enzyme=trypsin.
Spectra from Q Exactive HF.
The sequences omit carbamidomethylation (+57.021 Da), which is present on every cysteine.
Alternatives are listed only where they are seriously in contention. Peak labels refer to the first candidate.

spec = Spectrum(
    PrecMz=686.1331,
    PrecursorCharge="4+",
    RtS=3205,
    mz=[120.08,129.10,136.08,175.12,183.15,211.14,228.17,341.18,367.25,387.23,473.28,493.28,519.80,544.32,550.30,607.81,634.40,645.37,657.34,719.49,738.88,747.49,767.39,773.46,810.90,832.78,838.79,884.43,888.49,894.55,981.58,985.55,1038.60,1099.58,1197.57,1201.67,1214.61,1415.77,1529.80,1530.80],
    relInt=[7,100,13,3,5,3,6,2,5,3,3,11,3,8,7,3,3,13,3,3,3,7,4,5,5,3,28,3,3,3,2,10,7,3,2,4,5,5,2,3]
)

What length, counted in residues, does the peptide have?
25 residues in total.

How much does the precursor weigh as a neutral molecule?
2740.503 Da; that is (m/z − 1.00728) times 4.

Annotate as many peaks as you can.
| m/z | ion |
|---|---|
| 120.08 | imm. F |
| 136.08 | imm. Y |
| 175.12 | y1 |
| 211.14 | b2-NH3 |
| 228.17 | b2 |
| 341.18 | internal PDK |
| 367.25 | internal PIR |
| 387.23 | y7 2+ |
| 473.28 | y4 |
| 493.28 | y9 2+ |
| 544.32 | y5 |
| 550.30 | y10 2+ |
| 607.81 | y11 2+ |
| 634.40 | internal PIRPIG |
| 645.37 | y6 |
| 657.34 | y12 2+ |
| 738.88 | y13 2+ |
| 767.39 | y14 2+ |
| 773.46 | y7 |
| 810.90 | y15 2+ |
| 838.79 | y23 3+ |
| 884.43 | y16 2+ |
| 888.49 | y8 |
| 985.55 | y9 |
| 1099.58 | y10 |
| 1197.57 | y11-NH3 |
| 1214.61 | y11 |

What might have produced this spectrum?
VKPIRPIGIFSGYVDNPDKTAANIR (confidence 99%)

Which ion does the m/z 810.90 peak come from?
The signal at m/z 810.90 corresponds to y15 2+, namely the last 15 residues (SGYVDNPDKTAANIR), charge 2+.